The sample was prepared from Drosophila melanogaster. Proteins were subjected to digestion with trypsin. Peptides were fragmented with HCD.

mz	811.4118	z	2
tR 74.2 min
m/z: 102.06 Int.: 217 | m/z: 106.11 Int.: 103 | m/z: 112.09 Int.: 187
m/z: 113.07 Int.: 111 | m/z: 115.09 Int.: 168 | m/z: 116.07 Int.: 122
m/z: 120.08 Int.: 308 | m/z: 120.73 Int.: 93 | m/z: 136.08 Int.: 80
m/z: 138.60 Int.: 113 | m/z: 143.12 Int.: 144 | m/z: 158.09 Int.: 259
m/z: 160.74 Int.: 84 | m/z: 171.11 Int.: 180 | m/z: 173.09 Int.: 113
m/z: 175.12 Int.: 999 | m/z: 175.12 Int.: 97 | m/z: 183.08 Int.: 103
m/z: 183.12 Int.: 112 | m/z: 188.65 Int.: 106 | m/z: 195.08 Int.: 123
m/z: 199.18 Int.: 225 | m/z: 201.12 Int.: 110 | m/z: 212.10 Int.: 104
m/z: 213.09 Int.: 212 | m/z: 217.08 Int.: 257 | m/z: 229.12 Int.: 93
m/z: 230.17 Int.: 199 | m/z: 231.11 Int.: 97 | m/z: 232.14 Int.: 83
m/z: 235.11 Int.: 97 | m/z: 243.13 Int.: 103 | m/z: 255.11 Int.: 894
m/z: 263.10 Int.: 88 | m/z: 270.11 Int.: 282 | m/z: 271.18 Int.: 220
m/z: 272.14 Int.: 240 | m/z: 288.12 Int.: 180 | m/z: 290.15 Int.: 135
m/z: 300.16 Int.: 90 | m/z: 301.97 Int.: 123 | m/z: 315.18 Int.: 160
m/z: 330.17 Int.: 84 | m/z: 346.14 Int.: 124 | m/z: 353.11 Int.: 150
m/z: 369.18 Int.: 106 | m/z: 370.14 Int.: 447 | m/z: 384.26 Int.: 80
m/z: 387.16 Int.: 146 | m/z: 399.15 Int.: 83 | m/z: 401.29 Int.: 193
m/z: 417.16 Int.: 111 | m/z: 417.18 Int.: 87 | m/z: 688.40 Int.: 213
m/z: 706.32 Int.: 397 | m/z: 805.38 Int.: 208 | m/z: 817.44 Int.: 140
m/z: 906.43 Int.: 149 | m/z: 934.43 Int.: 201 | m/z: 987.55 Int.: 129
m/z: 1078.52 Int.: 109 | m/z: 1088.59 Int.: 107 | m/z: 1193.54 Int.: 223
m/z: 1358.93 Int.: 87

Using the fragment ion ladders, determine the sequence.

The precursor is at m/z 811.4118, its charge is 2+, and its neutral mass is 1620.809 Da.

y series, read from the C-terminus, starting from water plus a proton (19.018):
y1 175.12: +156.10 = R
y3 401.29: +226.17 = possibly L/I + L/I
y? 688.40: +287.11 = a mass that would fit T + W
y? 817.44: +129.04 = E
y? 987.55: +170.11 = a mass that would fit A + V, or G + L/I
y? 1088.59: +101.04 = T
From the last y ion to the intact peptide (MH+): 533.23 = a stretch of undetermined residues

The b-ion series, read from the N-terminus, with a start of 1.007 (one proton):
b2 272.14: +271.13 = a mass that would fit D + R
b3 387.16: +115.02 = D
b? 706.32: +319.16 = a mass that would fit R + Y
b? 805.38: +99.06 = V
b? 934.43: +129.05 = E

From b 387.16, y 1088.59 and the neutral mass: 147.07 = F
From b 706.32, y 987.55 and the neutral mass: 71.05 = A

Putting the steps together: <271.13>DFTAVE<287.11><226.17>R. This is not a full sequence.

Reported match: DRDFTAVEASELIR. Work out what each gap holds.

271.13 = DR (calculated 271.128)
287.11 = ASE (calculated 287.112)
226.17 = LI (calculated 226.168)
Peptide mass: 1620.811 Da (calculated).

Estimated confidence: 99%
Ion assignments: 175.12 -> y1+, 401.29 -> y3+, 688.40 -> y6+, 817.44 -> y7+, 987.55 -> y9+, 1088.59 -> y10+, 272.14 -> b2+, 387.16 -> b3+, 706.32 -> b6+, 805.38 -> b7+, 934.43 -> b8+, 158.09 -> y1-NH3+, 271.18 -> y2-NH3+, 384.26 -> y3-NH3+, 255.11 -> b2-NH3+, 370.14 -> b3-NH3+, 906.43 -> a8+, 143.12 -> int(AV-CO), 171.11 -> int(AV), 173.09 -> int(TA), 201.12 -> int(VE-CO), 217.08 -> int(SE), 229.12 -> int(VE), 235.11 -> int(DF-CO), 243.13 -> int(EL), 263.10 -> int(DF), 270.11 -> int(EAS-H2O), 288.12 -> int(EAS), 300.16 -> int(AVE), 330.17 -> int(SEL), 417.16 -> int(EASE), 102.06 -> imm. E, 112.09 -> imm. R-NH3, 120.08 -> imm. F